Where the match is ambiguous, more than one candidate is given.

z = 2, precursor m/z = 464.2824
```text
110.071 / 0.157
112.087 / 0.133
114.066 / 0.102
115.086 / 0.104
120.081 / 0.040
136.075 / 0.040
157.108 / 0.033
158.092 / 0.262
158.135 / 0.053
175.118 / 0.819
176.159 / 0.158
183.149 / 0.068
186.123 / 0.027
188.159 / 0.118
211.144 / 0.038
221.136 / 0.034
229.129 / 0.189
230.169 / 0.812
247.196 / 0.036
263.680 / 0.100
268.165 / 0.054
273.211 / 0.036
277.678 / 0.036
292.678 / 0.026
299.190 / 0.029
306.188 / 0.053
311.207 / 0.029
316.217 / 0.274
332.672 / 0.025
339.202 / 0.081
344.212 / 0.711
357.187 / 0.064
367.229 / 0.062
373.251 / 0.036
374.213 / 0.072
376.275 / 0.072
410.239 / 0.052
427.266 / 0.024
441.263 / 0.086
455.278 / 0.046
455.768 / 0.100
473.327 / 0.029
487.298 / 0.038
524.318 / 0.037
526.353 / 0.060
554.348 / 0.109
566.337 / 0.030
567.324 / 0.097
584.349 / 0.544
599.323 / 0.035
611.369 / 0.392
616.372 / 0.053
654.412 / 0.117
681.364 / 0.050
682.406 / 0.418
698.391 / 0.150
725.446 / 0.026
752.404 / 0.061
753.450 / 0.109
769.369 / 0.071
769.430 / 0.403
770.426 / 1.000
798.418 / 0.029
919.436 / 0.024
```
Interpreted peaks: 175.118 y1+, 374.213 y4+, 487.298 y5+, 584.349 y6+, 292.678 y6++, 344.212 b1+, 441.263 b2+, 554.348 b3+, 611.369 b4+, 682.406 b5+, 753.450 b6+, 157.108 y1-H2O+, 158.092 y1-NH3+, 229.129 y2-NH3+, 357.187 y4-NH3+, 567.324 y6-NH3+, 316.217 a1+, 526.353 a3+, 654.412 a5+, 725.446 a6+, 455.278 prec-H2O++, 455.768 prec-NH3++, 183.149 PL-CO internal, 211.144 PL internal, 268.165 PLG internal, 339.202 PLGA internal, 410.239 PLGAA internal, 112.087 immonium R-NH3, 230.169 intact tag
Proposed peptide: [+229.1629]-NPLGAAR
Confidence in the match: 0.99
Modifications: a TMT 6/10/11-plex tag on the N-terminus; Monoisotopic mass: 926.5501 Da; Share of listed intensity explained: 64%; Backbone bonds with an ion: 6 of 6; From protein: VWFA domain-containing protein (NEMVEDRAFT_v1g207953, A7S7E3); Protein positions: 4096-4102; Taxon: Nematostella vectensis; Order not fixed by the main ion series: none

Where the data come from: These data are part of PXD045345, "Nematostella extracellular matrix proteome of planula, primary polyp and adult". Sample source (organism): Nematostella vectensis. The sample: material: decellularized mesoglea (extracellular matrix). The digest was prepared with trypsin. The mass spectrometer used for acquisition was Q Exactive.